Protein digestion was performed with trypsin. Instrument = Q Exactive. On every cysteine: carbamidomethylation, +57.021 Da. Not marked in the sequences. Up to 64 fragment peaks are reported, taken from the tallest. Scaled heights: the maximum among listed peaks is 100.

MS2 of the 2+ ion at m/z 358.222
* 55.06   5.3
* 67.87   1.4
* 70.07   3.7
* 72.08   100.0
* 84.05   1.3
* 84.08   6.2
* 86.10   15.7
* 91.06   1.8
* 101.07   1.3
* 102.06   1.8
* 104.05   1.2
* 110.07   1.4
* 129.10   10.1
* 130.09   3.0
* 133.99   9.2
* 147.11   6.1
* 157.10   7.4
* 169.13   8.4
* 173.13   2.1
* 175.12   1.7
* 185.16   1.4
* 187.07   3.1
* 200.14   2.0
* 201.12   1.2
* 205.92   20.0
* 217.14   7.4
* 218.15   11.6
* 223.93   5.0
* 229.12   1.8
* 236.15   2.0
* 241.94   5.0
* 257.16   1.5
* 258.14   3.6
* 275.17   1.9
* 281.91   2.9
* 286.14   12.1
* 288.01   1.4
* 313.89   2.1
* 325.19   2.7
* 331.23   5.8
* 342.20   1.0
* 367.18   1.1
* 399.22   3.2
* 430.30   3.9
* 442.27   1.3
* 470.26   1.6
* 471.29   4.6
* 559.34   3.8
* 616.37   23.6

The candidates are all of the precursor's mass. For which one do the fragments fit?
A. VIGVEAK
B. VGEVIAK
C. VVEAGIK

Select B (VGEVIAK). Matched b and y fragment ions: 3 for A, 8 for B and 3 for C.

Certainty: 99%
Annotated peaks:
72.08 → V immonium
84.05 → E-H2O immonium
84.08 → K-NH3 immonium
86.10 → L/I immonium
102.06 → E immonium
129.10 → a2
130.09 → y1-NH3
147.11 → y1
157.10 → b2
187.07 → int. GE
200.14 → y2-H2O
201.12 → y2-NH3
218.15 → y2
229.12 → int. EV
258.14 → a3
286.14 → b3
331.23 → y3
342.20 → int. EVI
399.22 → int. GEVI
430.30 → y4
559.34 → y5
616.37 → y6